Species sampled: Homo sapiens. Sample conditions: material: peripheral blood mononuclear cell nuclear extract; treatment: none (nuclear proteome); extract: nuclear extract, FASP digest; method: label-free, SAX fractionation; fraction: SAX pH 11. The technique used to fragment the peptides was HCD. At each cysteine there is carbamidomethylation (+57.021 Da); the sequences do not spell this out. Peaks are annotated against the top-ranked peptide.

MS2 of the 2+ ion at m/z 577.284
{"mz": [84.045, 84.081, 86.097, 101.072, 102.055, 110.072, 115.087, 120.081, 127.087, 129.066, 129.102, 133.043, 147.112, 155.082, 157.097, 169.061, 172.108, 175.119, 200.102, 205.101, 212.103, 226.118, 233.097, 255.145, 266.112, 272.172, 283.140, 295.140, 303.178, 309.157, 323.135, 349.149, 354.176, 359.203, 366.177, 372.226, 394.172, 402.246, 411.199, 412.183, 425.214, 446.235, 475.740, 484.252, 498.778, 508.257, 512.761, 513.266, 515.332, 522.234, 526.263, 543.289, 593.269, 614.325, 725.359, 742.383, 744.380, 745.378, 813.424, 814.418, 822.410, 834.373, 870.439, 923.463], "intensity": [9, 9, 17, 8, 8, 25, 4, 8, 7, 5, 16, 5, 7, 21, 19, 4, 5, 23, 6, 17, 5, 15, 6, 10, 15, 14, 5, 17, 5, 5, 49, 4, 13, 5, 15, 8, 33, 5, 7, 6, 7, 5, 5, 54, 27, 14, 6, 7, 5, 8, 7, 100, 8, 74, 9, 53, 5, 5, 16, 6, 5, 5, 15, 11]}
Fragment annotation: 84.045 imm. E-H2O; 101.072 imm. Q; 102.055 a1; 127.087 int(GP-CO); 129.066 int(GA); 155.082 int(GP); 169.061 b2-H2O; 172.108 int(AQ-CO); 175.119 y1; 200.102 int(AQ); 212.103 int(GPG); 226.118 int(PGA); 255.145 y2-NH3; 266.112 b3-H2O; 272.172 y2; 283.140 int(GPGA); 323.135 b4-H2O; 354.176 int(PGAQ); 359.203 y3; 394.172 b5-H2O; 412.183 b5; 425.214 int(PGAQA); 446.235 y4; 475.740 y10-NH3 2+; 484.252 y10 2+; 512.761 y11 2+; 513.266 y11 2+ isotope; 522.234 b6-H2O; 526.263 y5-NH3; 543.289 y5; 593.269 b7-H2O; 614.325 y6; 725.359 y7-NH3; 742.383 y7; 813.424 y8; 870.439 y9
Peptide call: EGPGAQAPSSPR
Estimated probability: 99%
Modifications: none
Elemental formula: C47H76N16O18
Theoretical neutral mass: 1152.5523 Da
From protein: Alpha-taxilin (TXLNA, P40222)
Organism: Homo sapiens
Precursor neutral mass: 1152.553 Da